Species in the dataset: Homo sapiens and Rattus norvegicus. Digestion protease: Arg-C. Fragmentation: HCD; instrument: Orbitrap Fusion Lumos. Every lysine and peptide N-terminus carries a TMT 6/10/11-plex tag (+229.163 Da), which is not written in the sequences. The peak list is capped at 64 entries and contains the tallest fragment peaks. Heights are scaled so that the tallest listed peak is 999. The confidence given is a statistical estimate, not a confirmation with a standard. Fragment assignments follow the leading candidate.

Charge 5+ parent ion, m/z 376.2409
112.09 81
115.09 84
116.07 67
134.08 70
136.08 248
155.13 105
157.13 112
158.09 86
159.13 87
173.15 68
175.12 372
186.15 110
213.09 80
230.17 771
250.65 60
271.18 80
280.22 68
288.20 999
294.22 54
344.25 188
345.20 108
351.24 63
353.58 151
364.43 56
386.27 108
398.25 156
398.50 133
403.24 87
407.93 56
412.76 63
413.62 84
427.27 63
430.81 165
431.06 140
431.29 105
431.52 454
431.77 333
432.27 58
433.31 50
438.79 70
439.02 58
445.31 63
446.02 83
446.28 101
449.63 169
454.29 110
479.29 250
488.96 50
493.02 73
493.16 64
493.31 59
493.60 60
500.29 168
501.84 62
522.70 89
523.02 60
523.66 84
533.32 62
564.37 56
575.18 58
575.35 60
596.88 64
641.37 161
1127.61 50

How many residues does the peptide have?
The peptide has 9 residues.

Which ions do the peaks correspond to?
y1 +R: 175.12
y2 +L: 288.20
y3 +D: 403.24
y4 +P: 500.29
y4^2+: 250.65
b1^2+ +K: 294.22
b2^2+ +N: 351.24
b3^3+ +K: 353.58
b4^3+ +Y: 407.93
y1-NH3: 158.09
y2-NH3: 271.18
imm R-NH3: 112.09
imm Y: 136.08
tag ion: 230.17

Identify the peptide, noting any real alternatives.
* KNKYRPDLR (prob. 99%)

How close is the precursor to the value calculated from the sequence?
The calculated m/z comes out at 376.2396, for an error of +3.5 ppm.

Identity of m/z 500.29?
m/z 500.29 represents y4, namely the last 4 residues (PDLR), charge 1+.